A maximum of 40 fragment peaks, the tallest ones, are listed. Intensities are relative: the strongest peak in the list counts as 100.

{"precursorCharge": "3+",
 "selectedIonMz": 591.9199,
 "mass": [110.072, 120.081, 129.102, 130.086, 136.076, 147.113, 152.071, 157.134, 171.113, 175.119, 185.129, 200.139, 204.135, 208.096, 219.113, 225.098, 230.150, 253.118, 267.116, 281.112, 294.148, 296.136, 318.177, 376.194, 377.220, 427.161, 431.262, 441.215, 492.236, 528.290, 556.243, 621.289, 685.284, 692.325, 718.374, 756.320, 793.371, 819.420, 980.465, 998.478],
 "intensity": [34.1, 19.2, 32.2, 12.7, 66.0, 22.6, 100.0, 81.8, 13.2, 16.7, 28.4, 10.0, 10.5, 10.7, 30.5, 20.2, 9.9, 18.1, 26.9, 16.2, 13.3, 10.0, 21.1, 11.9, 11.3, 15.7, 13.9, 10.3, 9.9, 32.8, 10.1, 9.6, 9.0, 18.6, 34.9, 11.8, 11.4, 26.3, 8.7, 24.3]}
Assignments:
- y1 +K, 147.113
- y2 +M(+15.99), 294.148
- y3 +F, 441.215
- y4 +D, 556.243
- y5 +E, 685.284
- y6 +A, 756.320
- y1-H2O, 129.102
- y1-NH3, 130.086
- y2-CH4SO, 230.150
- y3-CH4SO, 377.220
- y5-CH4SO, 621.289
- y6-CH4SO, 692.325
- y7-CH4SO, 793.371
- a2, 267.116
- internal-SHA, 296.136
- imm(H), 110.072
- imm(F), 120.081
- imm(Y), 136.076
Likeliest peptide: YMSHATEPTAEDFM(+15.99)K [0.90]
Mods: oxidation on M14; Precursor error: -0.4 ppm; Share of listed intensity explained: 38%; Backbone bonds with an ion: 6 of 14; Protein: TELO2-interacting protein 1 homolog isoform X1 (LOC118269859, A0A9R0ED42); Neutral mass: 1772.738 Da

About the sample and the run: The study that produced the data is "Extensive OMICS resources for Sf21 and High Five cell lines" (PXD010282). Organisms in this study: Spodoptera frugiperda and Trichoplusia ni. The sample: strain: Sf21; material: cells; extract: tryptic peptides, high pH reversed-phase prefractionated; method: MaxQuant Andromeda peak list, HCD FTMS. Proteins were subjected to digestion with trypsin. The software merged each recognised isotope cluster into one peak at charge 1.